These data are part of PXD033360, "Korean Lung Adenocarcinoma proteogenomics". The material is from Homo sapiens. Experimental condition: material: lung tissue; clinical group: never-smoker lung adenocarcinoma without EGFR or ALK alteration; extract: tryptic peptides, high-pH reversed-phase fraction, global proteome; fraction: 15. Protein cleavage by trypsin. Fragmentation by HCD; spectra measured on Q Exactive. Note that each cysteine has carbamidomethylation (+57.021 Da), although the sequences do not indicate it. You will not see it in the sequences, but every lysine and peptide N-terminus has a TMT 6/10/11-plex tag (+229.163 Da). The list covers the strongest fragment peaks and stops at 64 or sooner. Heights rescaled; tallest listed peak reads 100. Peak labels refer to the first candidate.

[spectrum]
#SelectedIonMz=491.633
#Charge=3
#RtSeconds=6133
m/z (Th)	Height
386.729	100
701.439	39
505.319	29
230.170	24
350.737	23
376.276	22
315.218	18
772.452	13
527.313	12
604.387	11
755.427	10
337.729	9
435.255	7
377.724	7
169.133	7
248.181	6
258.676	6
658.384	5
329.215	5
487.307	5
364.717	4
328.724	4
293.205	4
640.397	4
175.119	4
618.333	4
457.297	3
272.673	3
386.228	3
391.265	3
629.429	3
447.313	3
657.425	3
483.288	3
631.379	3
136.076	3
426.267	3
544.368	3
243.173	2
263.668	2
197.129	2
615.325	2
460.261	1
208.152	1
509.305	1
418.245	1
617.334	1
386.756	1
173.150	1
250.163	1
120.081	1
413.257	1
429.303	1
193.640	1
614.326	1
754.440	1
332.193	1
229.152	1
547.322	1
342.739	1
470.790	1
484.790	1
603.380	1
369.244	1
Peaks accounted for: 376.276 -> y1 +K; 505.319 -> y2 +E; 604.387 -> y3 +V; 701.439 -> y4 +P; 193.640 -> b1^2 +R; 272.673 -> b3^2 +GT; 657.425 -> b4 +L; 329.215 -> b4^2; 772.452 -> b5 +D; 386.729 -> b5^2; 435.255 -> b6^2 +P; 484.790 -> b7^2 +V; 487.307 -> y2-18; 426.267 -> b2-17; 527.313 -> b3-17; 263.668 -> b3-18^2; 640.397 -> b4-17; 754.440 -> b5-18; 755.427 -> b5-17; 377.724 -> b5-18^2; 629.429 -> a4; 169.133 -> internal PV-28; 197.129 -> internal PV; 230.170 -> whole tag
Possible peptides:
  RGTLDPVEK [99%]
Modifications: only the fixed ones
Formula: C59[13C]8H115N15[15N]2O19
Theoretical neutral mass: 1471.8764 Da
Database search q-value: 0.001
Protein match: Heat shock cognate 71 kDa protein (HSPA8, P11142)
Location: 311-319
Taxon: Homo sapiens
Termini: one end was not made by the enzyme